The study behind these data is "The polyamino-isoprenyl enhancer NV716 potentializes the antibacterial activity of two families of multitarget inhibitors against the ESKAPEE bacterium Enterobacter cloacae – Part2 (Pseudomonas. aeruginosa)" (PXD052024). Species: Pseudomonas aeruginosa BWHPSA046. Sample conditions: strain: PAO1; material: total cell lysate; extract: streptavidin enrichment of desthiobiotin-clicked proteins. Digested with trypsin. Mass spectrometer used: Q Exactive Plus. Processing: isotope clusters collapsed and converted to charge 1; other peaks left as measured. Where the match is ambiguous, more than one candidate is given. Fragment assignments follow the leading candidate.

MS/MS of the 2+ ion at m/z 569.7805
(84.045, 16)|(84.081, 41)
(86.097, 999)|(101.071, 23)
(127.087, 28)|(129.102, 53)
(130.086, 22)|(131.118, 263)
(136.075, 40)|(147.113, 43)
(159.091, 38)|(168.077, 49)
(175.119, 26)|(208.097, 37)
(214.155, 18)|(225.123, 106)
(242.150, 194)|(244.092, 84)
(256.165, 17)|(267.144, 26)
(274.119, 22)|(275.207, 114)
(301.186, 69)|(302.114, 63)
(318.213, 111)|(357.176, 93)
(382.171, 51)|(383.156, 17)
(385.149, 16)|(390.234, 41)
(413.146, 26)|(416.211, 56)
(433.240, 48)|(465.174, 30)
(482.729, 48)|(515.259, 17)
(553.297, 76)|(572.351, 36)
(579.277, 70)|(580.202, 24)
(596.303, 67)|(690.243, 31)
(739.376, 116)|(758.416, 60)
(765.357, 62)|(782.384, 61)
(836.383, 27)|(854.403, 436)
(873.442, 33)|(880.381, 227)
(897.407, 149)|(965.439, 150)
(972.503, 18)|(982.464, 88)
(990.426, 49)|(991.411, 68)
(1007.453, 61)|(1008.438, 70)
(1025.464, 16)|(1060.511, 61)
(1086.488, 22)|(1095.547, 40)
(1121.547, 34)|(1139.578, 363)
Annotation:
ion	m/z
y1	147.113
y2	318.213
y3	433.240
y4	596.303
y5	782.384
y6	897.407
y7	1025.464
b2	242.150
b3	357.176
y1-H2O	129.102
y1-NH3	130.086
y2-NH3	301.186
y3-NH3	416.211
y4-NH3	579.277
y5-NH3	765.357
y6-NH3	880.381
y7-H2O	1007.453
y7-NH3	1008.438
b2-NH3	225.123
a2	214.155
int(QD)	244.092
int(DW-CO)	274.119
int(DW)	302.114
int(DWY)	465.174
int(DWYD)	580.202
Q-NH3 immonium	84.045
K-NH3 immonium	84.081
L/I immonium	86.097
Q immonium	101.071
Y immonium	136.075
W immonium	159.091
Assignment: IQDWYDK(carb)K [high]
Modifications: carbamylation on K7
Elemental formula: C52H75N13O16
Precursor error: +0.9 ppm
Intensity explained: 54%
Organism: Homo sapiens
Measured neutral mass: 1137.546 Da
Order not shown by the fragments: none